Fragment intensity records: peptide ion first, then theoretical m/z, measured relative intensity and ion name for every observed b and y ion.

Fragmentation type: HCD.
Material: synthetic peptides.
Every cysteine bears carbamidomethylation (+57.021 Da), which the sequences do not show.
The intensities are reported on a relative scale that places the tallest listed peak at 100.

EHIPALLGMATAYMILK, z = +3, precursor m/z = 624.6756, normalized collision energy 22
[147.113, 11](y1+) [260.197, 14](y2+)
[267.109, 7](b2+) [373.281, 5](y3+)
[380.193, 20](b3+) [387.729, 16](b7++)
[416.240, 32](b8++) [420.238, 7](y7++)
[455.757, 4](y8++) [481.760, 43](b9++)
[504.321, 5](y4+) [517.279, 48](b10++)
[521.277, 5](y9++) [567.802, 30](b11++)
[603.321, 5](b12++) [606.330, 12](y11++)
[661.367, 54](b6+) [667.385, 48](y5+)
[684.853, 5](b13++) [738.422, 62](y6+)
[750.373, 12](b14++) [774.451, 32](b7+)
[831.472, 93](b8+) [839.470, 100](y7+)
[910.507, 77](y8+) [962.513, 20](b9+)
[1033.550, 4](b10+) [1041.547, 12](y9+)
[1098.569, 39](y10+)

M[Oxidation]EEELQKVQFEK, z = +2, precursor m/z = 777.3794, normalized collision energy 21
[147.113, 46](y1+) [276.155, 41](y2+)
[277.085, 38](b2+) [406.128, 57](b3+)
[423.224, 67](y3+) [535.170, 52](b4+)
[551.282, 100](y4+) [639.340, 85](y10++)
[648.255, 47](b5+) [650.351, 67](y5+)
[704.327, 36](b11++) [904.408, 18](b7+)
[906.504, 80](y7+) [1003.477, 68](b8+)
[1019.588, 59](y8+) [1131.535, 64](b9+)
[1148.631, 43](y9+) [1277.674, 33](y10+)
[1278.604, 48](b10+) [1407.646, 54](b11+)

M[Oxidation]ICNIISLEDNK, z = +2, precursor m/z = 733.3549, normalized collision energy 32
[147.113, 8](y1+) [261.127, 36](b2+)
[261.156, 42](y2+) [376.183, 30](y3+)
[421.157, 32](b3+) [505.225, 31](y4+)
[535.200, 22](b4+) [618.309, 24](y5+)
[648.284, 37](b5+) [705.341, 100](y6+)
[761.368, 4](b6+) [818.425, 92](y7+)
[931.509, 25](y8+) [1045.552, 33](y9+)
[1205.583, 71](y10+) [1318.667, 7](y11+)

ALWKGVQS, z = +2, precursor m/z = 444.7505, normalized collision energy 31
[106.050, 49](y1+) [185.128, 66](b2+)
[234.108, 19](y2+) [371.208, 8](b3+)
[390.198, 4](y4+) [499.303, 8](b4+)
[518.293, 47](y5+) [556.324, 23](b5+)
[655.393, 34](b6+) [704.373, 100](y6+)
[817.457, 7](y7+)

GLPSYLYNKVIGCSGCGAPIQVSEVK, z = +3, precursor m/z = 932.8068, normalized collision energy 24
[147.113, 5](y1+) [171.113, 6](b2+)
[246.181, 7](y2+) [268.166, 2](b3+)
[355.198, 2](b4+) [375.224, 2](y3+)
[450.263, 17](y8++) [462.256, 20](y4+)
[485.782, 2](y9++) [518.261, 7](b5+)
[561.324, 9](y5+) [568.311, 2](b10++)
[594.308, 6](y11++) [622.819, 2](y12++)
[624.853, 1](b11++) [631.345, 11](b6+)
[666.335, 4](y13++) [689.383, 10](y6+)
[733.379, 1](b13++) [746.350, 5](y14++)
[774.861, 18](y15++) [776.895, 1](b14++)
[794.408, 4](b7+) [802.467, 1](y7+)
[831.403, 13](y16++) [880.937, 2](y17++)
[885.421, 1](b16++) [899.520, 100](y8+)
[908.451, 1](b8+) [913.932, 2](b17++)
[944.985, 5](y18++) [949.450, 7](b18++)
[970.557, 11](y9+) [1002.006, 11](y19++)
[1027.578, 30](y10+) [1036.546, 4](b9+)
[1083.538, 29](y20++) [1135.615, 13](b10+)
[1140.080, 21](y21++) [1168.082, 1](b22++)
[1187.609, 7](y11+) [1221.611, 10](y22++)
[1244.630, 12](y12+) [1248.699, 16](b11+)
[1265.127, 9](y23++) [1305.720, 2](b12+)
[1313.654, 13](y24++) [1331.662, 9](y13+)
[1465.751, 1](b13+) [1548.714, 9](y15+)
[1661.799, 2](y16+) [1897.894, 2](b18+)

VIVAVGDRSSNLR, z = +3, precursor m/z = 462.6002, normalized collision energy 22
[213.160, 11](b2+) [312.228, 1](b3+)
[452.733, 4](y8++) [502.268, 6](y9++)
[537.786, 20](y10++) [587.320, 100](y11++)
[643.862, 8](y12++)

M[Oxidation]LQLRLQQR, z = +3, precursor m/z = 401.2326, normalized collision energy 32
[175.119, 23](y1+) [261.127, 3](b2+)
[303.178, 12](y2+) [350.714, 16](y5++)
[389.185, 2](b3+) [407.256, 50](y6++)
[431.236, 13](y3+) [471.286, 100](y7++)
[527.828, 54](y8++) [544.320, 20](y4+)

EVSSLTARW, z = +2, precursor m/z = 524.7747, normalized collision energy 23
[205.097, 15](y1+) [229.118, 34](b2+)
[316.150, 5](b3+) [323.687, 2](y5++)
[361.198, 10](y2+) [367.203, 2](y6++)
[403.182, 3](b4+) [410.719, 17](y7++)
[422.730, 2](b8++) [432.235, 29](y3+)
[460.253, 3](y8++) [516.266, 14](b5+)
[533.283, 100](y4+) [617.314, 2](b6+)
[646.367, 32](y5+) [733.399, 25](y6+)
[820.431, 97](y7+) [844.452, 7](b8+)

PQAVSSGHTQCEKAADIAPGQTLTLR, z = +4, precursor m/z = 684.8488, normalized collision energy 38
[175.119, 21](y1+) [226.119, 62](b2+)
[288.203, 6](y2+) [297.156, 39](b3+)
[382.688, 3](b8++) [389.251, 13](y3+)
[396.224, 10](b4+) [433.212, 2](b9++)
[443.261, 21](y8++) [478.780, 1](y9++)
[483.256, 3](b5+) [494.565, 2](b14+++)
[502.335, 15](y4+) [518.244, 2](b15+++)
[556.586, 2](b16+++) [577.256, 2](b11++)
[603.382, 28](y5+) [627.310, 2](b7+)
[641.778, 6](b12++) [705.825, 3](b13++)
[731.441, 15](y6+) [741.344, 5](b14++)
[764.369, 6](b8+) [776.862, 5](b15++)
[788.462, 52](y7+) [834.376, 2](b16++)
[865.416, 2](b9+) [885.515, 100](y8+)
[956.552, 14](y9+) [993.475, 2](b10+)
[1069.636, 4](y10+) [1184.663, 2](y11+)
[1282.548, 3](b12+) [1326.738, 1](y13+)